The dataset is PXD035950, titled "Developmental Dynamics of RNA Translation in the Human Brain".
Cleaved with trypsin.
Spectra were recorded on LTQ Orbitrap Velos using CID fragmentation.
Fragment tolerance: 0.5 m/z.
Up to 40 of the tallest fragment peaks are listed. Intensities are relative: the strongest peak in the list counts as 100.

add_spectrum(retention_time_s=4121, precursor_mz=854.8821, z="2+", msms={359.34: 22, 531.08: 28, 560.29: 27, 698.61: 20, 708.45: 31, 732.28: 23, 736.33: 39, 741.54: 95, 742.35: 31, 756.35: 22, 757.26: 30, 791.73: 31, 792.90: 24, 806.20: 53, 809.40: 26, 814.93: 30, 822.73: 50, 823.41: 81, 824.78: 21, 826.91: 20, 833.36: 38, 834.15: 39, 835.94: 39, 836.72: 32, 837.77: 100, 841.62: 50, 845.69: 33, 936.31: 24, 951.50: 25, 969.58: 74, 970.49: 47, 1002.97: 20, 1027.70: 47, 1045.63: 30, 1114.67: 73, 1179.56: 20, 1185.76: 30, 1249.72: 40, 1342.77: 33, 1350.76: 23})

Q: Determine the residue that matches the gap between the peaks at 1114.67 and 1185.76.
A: Subtraction gives 71.09, which matches the residue mass of alanine (A) (71.04).

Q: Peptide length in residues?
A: A total of 15 residues.

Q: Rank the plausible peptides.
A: {"YGTDSASGM[Oxidation]DYWIVK": 0.99}

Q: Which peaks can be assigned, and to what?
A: y3 (359.34), y5 (708.45), y6 (823.41), p-H2O^2 (845.69), y8 (1027.70), y9 (1114.67), y10 (1185.76), b12 (1350.76)

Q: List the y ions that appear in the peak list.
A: y3, y5, y6, y8, y9 and y10.

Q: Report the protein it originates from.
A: Dipeptidyl peptidase 1 (CTSC, P53634), residues 412 to 426.

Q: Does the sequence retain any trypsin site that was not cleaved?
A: Count: 0.